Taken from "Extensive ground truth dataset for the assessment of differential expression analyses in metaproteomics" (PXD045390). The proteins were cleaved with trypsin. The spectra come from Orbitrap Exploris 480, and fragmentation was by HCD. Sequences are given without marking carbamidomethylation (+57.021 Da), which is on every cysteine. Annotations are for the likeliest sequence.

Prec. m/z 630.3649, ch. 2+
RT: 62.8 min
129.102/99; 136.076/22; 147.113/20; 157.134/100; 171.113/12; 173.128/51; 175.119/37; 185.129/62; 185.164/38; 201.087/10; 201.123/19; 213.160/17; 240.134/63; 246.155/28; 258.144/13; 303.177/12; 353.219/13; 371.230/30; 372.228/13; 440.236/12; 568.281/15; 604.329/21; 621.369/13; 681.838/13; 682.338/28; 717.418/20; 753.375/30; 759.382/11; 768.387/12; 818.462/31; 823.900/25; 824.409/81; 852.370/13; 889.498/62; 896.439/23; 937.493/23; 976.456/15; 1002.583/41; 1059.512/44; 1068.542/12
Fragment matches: 147.113: y1 +K, 604.329: y6, 717.418: y7 +I, 818.462: y8 +T, 889.498: y9 +A, 1002.583: y10 +I, 258.144: b2 +EK, 371.230: b3 +I, 129.102: y1-18, 240.134: b2-18, 353.219: b3-18
Putative peptide: EKIATIAADLSK, probability 99%
Modifications: none
Precursor mass error: +1.6 ppm
Cleavages seen: 6 of 11
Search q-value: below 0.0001
Observed mass: 1258.715 Da
Likely co-fragmented peptide: ALAGM[Oxidation]AECMIAANQHQR, charge 3, m/z 629.96; its peaks: 175.119: y1, 185.129: b2, 303.177: y2, 440.236: y3, 682.338: y5, 753.375: y6, 824.409: y7, 937.493: y8, 1068.542: y9